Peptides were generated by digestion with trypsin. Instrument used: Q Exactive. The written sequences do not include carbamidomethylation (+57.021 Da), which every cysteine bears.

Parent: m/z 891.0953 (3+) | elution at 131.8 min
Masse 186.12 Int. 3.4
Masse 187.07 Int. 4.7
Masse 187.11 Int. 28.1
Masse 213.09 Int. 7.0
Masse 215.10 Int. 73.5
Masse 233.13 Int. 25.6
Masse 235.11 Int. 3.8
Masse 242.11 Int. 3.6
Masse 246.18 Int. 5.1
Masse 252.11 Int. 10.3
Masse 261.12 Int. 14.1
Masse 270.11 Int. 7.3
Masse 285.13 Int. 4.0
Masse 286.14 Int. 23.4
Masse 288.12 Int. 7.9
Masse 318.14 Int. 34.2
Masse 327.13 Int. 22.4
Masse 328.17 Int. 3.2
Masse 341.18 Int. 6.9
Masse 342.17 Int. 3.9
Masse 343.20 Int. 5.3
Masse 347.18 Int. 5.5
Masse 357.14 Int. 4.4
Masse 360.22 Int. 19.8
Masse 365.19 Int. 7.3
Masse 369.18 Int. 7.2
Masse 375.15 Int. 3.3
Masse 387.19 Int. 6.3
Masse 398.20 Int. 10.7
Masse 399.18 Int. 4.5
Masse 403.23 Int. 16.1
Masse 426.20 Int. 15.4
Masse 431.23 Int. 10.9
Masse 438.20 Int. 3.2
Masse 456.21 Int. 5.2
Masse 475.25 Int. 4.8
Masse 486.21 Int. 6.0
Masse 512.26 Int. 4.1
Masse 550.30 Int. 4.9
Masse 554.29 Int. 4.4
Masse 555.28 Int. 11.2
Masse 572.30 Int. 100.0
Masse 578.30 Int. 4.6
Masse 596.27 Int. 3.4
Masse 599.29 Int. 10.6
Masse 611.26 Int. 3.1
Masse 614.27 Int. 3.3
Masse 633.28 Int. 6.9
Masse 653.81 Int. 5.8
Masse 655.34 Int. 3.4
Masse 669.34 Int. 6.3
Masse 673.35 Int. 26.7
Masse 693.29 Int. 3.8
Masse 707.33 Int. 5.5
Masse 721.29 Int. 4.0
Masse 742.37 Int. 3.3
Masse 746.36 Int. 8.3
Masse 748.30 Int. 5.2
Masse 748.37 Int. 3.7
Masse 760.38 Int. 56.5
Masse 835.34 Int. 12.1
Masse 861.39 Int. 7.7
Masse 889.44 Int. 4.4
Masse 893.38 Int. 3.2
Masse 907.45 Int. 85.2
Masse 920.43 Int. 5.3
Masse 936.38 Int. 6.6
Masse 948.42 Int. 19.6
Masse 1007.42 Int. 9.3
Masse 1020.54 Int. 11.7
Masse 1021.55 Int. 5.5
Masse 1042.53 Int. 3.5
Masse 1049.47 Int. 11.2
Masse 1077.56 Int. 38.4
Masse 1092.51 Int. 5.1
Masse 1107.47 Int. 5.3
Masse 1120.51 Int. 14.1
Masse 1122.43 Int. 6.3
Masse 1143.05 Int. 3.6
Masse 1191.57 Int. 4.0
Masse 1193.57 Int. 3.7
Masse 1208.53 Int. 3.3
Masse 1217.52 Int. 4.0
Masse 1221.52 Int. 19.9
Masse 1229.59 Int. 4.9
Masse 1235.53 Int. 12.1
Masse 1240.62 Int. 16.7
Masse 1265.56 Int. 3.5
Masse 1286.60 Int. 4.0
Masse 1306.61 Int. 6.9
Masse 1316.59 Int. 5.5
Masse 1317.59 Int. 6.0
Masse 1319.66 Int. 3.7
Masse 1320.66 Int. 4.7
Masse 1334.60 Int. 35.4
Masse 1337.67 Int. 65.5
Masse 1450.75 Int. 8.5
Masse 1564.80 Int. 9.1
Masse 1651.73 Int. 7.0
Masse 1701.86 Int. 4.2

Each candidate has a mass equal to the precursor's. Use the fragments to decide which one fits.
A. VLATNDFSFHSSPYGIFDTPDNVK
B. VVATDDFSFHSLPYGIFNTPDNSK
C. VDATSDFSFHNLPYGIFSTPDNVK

C, peptide VDATSDFSFHNLPYGIFSTPDNVK. A count of matched b and y ions gives 8 for A, 2 for B and 26 for C.

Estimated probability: 0.99
Marked peaks: 572.30 [y5], 907.45 [y8], 215.10 [b2], 1337.67 [y12], 760.38 [y7], 1077.56 [y10], 1334.60 [b12], 318.14 [internal PYG], 187.11 [a2], 673.35 [y6], 233.13 [internal PY-28], 286.14 [b3], 327.13 [internal PDN], 1221.52 [b11], 360.22 [y3], 1240.62 [y11], 426.20 [internal PDNV], 261.12 [internal PY], 1020.54 [y9], 555.28 [y5-17], 431.23 [internal LPYG], 252.11 [internal HN], 1564.80 [y14], 1450.75 [y13], 288.12 [internal DAT], 365.19 [internal HNL], 270.11 [internal DAT-18], 369.18 [b4-18], 1651.73 [b15], 213.09 [internal PD], 1306.61 [a12], 669.34 [y12^2], 387.19 [b4], 486.21 [internal SFHN], 1317.59 [b12-18 M+1], 1316.59 [b12-18], 343.20 [y3-17], 1107.47 [b10], 456.21 [b5-18], 246.18 [y2], 475.25 [y4], 1320.66 [y12-18 M+1], 187.07 [internal DA], 578.30 [internal PYGIF], 399.18 [internal FHN], 889.44 [y8-18], 554.29 [y5-18], 1701.86 [y15], 512.26 [internal FHNL], 285.13 [internal FH], 1286.60 [y23^2], 235.11 [internal FS], 1193.57 [y21^2], 1319.66 [y12-18], 1143.05 [y20^2], 655.34 [y6-18], 742.37 [y7-18], 375.15 [internal DATS], 328.17 [y6-18^2], 611.26 [b11^2]